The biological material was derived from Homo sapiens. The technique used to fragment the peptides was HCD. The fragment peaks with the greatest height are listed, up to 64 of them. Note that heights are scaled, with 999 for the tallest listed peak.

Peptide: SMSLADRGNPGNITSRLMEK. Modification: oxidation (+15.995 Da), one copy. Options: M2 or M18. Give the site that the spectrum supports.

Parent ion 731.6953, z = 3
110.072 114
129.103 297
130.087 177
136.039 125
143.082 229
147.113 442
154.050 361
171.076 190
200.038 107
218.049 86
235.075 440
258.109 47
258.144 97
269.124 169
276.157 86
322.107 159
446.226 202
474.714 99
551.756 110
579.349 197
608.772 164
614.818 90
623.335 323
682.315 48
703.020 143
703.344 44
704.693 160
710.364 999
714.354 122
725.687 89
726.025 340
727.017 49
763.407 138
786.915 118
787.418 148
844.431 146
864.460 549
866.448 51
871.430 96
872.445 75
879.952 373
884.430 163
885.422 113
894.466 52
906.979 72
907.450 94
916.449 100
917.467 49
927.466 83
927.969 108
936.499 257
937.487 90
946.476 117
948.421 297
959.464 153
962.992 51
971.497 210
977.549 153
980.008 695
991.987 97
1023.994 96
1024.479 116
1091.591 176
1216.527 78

SM[+15.9949]SLADRGNPGNITSRLMEK, modified at M2. Take b2 at 235.075, y7 at 864.460 and y18^2 at 980.008: this evidence fits M2 and not M18.

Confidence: confident, 99%
Fragment ions:
- 129.103: y1-H2O
- 130.087: y1-NH3
- 147.113: y1
- 171.076: b2-CH4SO
- 235.075: b2
- 258.109: b3-CH4SO
- 258.144: y2-H2O
- 269.124: internal GNP
- 276.157: y2
- 322.107: b3
- 474.714: b9^2
- 551.756: b11^2
- 608.772: b12^2
- 614.818: y11-NH3^2
- 623.335: y11^2
- 710.364: precursor-CH4SO^3
- 725.687: precursor-H2O^3
- 726.025: precursor-NH3^3
- 763.407: y6
- 786.915: y14^2
- 787.418: y14^2 isotope
- 844.431: y15^2
- 864.460: y7
- 871.430: y16-NH3^2
- 879.952: y16^2
- 885.422: b17-NH3^2
- 927.969: y17-NH3^2
- 936.499: y17^2
- 948.421: b9
- 959.464: b18^2
- 971.497: y18-NH3^2
- 977.549: y8
- 980.008: y18^2
- 1023.994: b19^2
- 1091.591: y9
- 1216.527: b12